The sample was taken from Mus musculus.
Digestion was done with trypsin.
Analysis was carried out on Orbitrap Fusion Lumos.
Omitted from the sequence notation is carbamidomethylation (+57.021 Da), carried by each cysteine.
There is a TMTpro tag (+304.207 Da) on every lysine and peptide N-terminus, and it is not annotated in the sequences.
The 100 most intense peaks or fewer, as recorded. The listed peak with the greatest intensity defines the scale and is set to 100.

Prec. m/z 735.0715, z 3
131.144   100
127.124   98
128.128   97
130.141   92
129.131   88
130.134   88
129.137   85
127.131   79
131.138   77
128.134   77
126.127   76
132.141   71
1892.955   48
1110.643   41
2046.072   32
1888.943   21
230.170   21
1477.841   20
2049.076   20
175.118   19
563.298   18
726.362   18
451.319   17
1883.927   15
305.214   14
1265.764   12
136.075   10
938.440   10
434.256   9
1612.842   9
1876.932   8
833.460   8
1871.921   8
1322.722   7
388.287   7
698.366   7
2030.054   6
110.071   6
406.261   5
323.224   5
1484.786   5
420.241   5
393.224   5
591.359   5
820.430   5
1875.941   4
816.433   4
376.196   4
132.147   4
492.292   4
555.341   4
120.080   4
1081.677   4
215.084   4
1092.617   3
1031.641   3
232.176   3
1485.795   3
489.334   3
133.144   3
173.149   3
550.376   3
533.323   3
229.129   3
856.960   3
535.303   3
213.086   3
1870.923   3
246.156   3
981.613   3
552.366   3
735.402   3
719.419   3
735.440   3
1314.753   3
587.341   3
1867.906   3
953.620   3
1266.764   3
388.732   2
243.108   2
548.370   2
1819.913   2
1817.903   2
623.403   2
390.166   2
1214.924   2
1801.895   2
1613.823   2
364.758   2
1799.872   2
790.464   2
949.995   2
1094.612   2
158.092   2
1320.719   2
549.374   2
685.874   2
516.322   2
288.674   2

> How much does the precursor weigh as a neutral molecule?
2202.193 Da, from (m/z − 1.00728) × 3.

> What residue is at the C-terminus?
Arginine, symbol R.

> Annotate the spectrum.
mz,ion
120.08,imm F
126.13,reporter ion
127.12,reporter ion
127.13,reporter ion
128.13,reporter ion
128.13,reporter ion
129.13,reporter ion
129.14,reporter ion
130.13,reporter ion
130.14,reporter ion
131.14,reporter ion
131.14,reporter ion
132.14,reporter ion
132.15,reporter ion
133.14,reporter ion
136.08,imm Y
158.09,y1-NH3
175.12,y1
229.13,y2-NH3
246.16,y2
305.21,intact tag
376.20,y3-NH3
390.17,int EYP
393.22,y3
406.26,a1
434.26,b1
492.29,y4
535.30,a2
563.30,b2
591.36,y5
685.87,b6²⁺
698.37,a3
719.42,y6
726.36,b3
816.43,y7-NH3
833.46,y7
938.44,b5
1265.76,y8
1266.76,y8 iso1
1477.84,y10
1484.79,b7
1485.80,b7 iso1
1612.84,b8

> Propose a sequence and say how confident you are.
{"EEYPDKNQVVFAR": 0.99}

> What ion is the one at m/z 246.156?
At m/z 246.156 the ion is y2, which denotes the last 2 residues (AR), charge 1+.

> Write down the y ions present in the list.
y1, y2, y3, y4, y5, y6, y7, y8 and y10.

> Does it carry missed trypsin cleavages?
1 skipped, after K6.